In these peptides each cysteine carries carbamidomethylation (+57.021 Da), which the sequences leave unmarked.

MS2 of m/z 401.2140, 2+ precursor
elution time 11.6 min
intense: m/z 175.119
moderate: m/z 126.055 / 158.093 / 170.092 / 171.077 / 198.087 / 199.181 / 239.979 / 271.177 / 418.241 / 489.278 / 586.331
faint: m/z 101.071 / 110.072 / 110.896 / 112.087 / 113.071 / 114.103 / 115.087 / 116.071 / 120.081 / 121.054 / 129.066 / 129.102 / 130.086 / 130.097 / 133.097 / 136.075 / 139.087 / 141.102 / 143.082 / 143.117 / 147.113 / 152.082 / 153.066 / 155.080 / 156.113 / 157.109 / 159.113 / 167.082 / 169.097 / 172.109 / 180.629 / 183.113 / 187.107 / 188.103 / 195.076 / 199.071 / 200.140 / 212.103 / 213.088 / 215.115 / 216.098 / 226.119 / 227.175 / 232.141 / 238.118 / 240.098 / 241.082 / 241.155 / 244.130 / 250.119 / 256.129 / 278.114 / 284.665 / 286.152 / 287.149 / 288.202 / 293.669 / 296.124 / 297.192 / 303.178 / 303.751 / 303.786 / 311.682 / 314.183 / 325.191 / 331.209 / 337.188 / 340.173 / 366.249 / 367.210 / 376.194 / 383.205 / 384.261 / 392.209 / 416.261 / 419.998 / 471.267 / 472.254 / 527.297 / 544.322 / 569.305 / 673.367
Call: QSPASVGR
P(correct): 0.99
PTMs: none | Calculated monoisotopic mass: 800.4141 Da | Precursor mass error: -0.8 ppm | Matched intensity: 52% | Neutral mass: 800.413 Da | Order not shown by the fragments: none
Annotated peaks: 175.12 [y1], 586.33 [y6], 489.28 [y5], 418.24 [y4], 158.09 [y1-17], 198.09 [b2-18], 141.10 [int(PA-28)], 188.10 [a2], 112.09 [imm. R-17], 101.07 [a1], 215.12 [y2-17], 232.14 [y2], 331.21 [y3], 169.10 [int(PA)], 256.13 [int(SPA)], 293.67 [y6(2+)], 199.07 [b2-17], 238.12 [int(SPA-18)], 673.37 [y7], 216.10 [b2], 471.27 [y5-18], 314.18 [y3-17], 157.11 [y1-18], 296.12 [b3-17], 159.11 [int(SV-28)], 392.21 [parent-18(2+)], 569.31 [y6-17], 244.13 [int(SVG)], 337.19 [y7(2+)], 226.12 [int(SVG-18)], 472.25 [y5-17], 284.67 [y6-18(2+)], 187.11 [int(SV)]

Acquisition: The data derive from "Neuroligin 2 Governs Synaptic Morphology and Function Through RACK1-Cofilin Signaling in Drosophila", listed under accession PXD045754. Species sampled: Drosophila melanogaster. The sample: extract: affinity pull-down. Digestion: trypsin. Instrument = Q Exactive; fragmentation = HCD.